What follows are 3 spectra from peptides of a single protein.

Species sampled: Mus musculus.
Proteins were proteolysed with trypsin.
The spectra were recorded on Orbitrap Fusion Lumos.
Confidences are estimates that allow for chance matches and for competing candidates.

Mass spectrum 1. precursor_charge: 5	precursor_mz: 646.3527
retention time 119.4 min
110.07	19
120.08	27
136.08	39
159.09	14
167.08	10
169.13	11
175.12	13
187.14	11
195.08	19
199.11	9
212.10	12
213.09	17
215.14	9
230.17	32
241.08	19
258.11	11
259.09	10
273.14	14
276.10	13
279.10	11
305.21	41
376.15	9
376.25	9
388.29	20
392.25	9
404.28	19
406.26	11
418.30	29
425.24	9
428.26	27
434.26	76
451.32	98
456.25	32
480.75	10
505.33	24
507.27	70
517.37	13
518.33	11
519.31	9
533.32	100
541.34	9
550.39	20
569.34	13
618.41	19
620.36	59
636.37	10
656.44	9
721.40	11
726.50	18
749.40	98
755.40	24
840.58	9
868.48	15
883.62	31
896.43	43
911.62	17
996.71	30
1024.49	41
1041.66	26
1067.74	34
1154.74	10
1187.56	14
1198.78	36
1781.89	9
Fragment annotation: b4 at 749.40; y1 at 451.32; b2 at 507.27; b3 at 620.36; b5 at 896.43; b6 at 1024.49; intact tag at 305.21; immonium Y at 136.08; y5 at 1198.78; y4 at 1067.74; y2 at 883.62; y3 at 996.71; b7 at 1187.56; a4 at 721.40; y6++ at 656.44; b1 at 392.25
Best match: [+304.2071]-SDLEM[+15.9949]QYETLQEELMALK[+304.2071]K[+304.2071]
Estimated probability: 99%
Also possible: none

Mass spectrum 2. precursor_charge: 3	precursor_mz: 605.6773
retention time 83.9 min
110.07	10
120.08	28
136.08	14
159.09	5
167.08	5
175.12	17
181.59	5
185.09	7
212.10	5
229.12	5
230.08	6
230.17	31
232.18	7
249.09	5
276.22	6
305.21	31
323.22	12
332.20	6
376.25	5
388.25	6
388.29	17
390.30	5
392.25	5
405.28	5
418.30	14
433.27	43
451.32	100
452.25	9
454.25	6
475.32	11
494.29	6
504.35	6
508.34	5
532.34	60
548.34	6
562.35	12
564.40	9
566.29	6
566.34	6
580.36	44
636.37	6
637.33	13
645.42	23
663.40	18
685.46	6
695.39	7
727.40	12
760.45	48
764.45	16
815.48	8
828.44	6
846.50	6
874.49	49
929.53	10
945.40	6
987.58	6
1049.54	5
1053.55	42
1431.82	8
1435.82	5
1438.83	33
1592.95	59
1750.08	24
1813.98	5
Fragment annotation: y1 at 451.32; b2 at 532.34; b5 at 874.49; b4 at 760.45; y2 at 580.36; b1 at 433.27; intact tag at 305.21; b3 at 645.42; y3-CH4SO at 663.40; y4-CH4SO at 764.45; y2-H2O at 562.35; y3 at 727.40; DN internal at 230.08; b6 at 987.58; y4 at 828.44; a5 at 846.50; a2 at 504.35; LD internal at 229.12; a1 at 405.28; TM[+15.9949] internal at 249.09
Best match: [+304.2071]-QVLDNLTM[+15.9949]EK[+304.2071]
Estimated probability: 99%
Also possible: none

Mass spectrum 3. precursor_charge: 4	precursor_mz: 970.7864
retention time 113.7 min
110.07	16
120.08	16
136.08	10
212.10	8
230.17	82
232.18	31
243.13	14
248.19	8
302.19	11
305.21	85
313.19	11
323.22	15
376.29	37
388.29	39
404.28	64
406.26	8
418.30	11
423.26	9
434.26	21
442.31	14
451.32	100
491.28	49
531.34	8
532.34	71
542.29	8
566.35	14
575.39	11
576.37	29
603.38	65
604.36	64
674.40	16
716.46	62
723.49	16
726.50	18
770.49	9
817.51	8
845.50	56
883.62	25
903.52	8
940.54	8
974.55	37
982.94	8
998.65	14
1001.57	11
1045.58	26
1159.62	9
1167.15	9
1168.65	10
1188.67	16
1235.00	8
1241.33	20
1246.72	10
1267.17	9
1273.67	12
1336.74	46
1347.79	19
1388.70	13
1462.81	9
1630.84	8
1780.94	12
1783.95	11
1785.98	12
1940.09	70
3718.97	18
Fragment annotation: y1 at 451.32; intact tag at 305.21; b2 at 532.34; b3 at 603.38; b1 at 404.28; b4 at 716.46; b5 at 845.50; b6 at 974.55; a1 at 376.29; b7 at 1045.58; y2 at 883.62; y5 at 1347.79; y5++ at 674.40; y2++ at 442.31; LE internal at 243.13; y3 at 998.65; b10 at 1388.70; b9 at 1273.67; a3 at 575.39; QAL internal at 313.19; y12++ at 1246.72; immonium Y at 136.08; b8 at 1159.62; b17++ at 1267.17; y6 at 1462.81; a5 at 817.51
Best match: [+304.2071]-VQALEEANNDLENK[+304.2071]IQDWYDK[+304.2071]K[+304.2071]
Estimated probability: 99%
Also possible: none

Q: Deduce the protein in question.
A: Keratin, type I cytoskeletal 9 (KRT9, P35527, Homo sapiens).

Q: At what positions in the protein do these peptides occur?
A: VQALEEANNDLENKIQDWYDKK (171-192), QVLDNLTMEK (262-271), SDLEMQYETLQEELMALKK (272-290).

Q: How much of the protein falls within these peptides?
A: 8% coverage, from 51 of 623 residues.